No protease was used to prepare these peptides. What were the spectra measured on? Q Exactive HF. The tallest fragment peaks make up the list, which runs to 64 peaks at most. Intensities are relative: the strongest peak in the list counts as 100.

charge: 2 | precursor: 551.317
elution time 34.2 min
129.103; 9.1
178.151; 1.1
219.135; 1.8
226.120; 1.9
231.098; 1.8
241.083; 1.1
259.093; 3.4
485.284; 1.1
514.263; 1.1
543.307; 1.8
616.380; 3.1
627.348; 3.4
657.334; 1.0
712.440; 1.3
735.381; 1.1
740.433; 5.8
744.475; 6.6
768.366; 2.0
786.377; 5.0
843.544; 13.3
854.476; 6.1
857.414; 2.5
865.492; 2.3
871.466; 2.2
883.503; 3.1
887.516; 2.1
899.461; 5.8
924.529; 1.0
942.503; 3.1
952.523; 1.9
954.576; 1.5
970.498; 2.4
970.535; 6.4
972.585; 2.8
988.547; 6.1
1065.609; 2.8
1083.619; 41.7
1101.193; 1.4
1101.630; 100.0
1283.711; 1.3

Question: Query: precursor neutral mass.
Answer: Take the m/z, subtract 1.00728, multiply what remains by 2, and you get 1100.619 Da.

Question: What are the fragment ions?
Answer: {"219.14": "y2", "616.38": "y5", "744.48": "y6", "843.54": "y7", "972.59": "y8", "259.09": "b2", "883.50": "b7", "970.54": "b8", "954.58": "y8-H2O", "241.08": "b2-H2O", "865.49": "b7-H2O", "952.52": "b8-H2O", "231.10": "a2", "1101.63": "p"}

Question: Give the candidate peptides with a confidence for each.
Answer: EEVKRIQSI
Certainty: 99%
Other contenders: none found

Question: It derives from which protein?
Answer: 26S proteasome regulatory subunit 6B (PSMC4, P43686), residues 77 to 85.

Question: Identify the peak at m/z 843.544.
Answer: The ion y7 gives the peak at m/z 843.544; it corresponds to the last 7 residues (VKRIQSI), charge 1+.

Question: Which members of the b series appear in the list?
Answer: b2, b7 and b8.